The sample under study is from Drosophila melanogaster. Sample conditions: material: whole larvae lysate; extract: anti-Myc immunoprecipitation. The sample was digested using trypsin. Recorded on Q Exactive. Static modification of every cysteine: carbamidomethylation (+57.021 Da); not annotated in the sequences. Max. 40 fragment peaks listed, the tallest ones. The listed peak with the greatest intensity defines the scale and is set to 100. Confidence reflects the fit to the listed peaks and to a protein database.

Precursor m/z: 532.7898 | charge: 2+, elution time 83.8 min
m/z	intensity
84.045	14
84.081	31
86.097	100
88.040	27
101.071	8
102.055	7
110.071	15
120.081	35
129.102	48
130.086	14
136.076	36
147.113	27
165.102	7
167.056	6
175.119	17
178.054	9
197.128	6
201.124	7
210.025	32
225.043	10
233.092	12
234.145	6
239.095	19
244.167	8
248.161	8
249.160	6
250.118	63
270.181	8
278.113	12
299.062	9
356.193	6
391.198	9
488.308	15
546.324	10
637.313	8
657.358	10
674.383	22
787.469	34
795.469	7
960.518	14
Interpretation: NYLQNLATK
Confidence in the match: almost certain
Lower-ranked matches: none close
Modifications: none
Calculated monoisotopic mass: 1063.5662 Da
Mass error: -1.1 ppm
Backbone bonds with an ion: 5 of 8
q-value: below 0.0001
Protein match: Tiggrin (Tig, Q9VMD9)
Location: 595-603
Observed mass: 1063.565 Da
Fragment annotation:
86.097	L/I immonium
250.118	a2
129.102	y1-H2O
136.076	Y immonium
787.469	y7
84.081	K-NH3 immonium
147.113	y1
674.383	y6
130.086	y1-NH3
84.045	Q-NH3 immonium
278.113	b2
546.324	y5
657.358	y6-NH3
391.198	b3
101.071	Q immonium
248.161	y2
356.193	LQN internal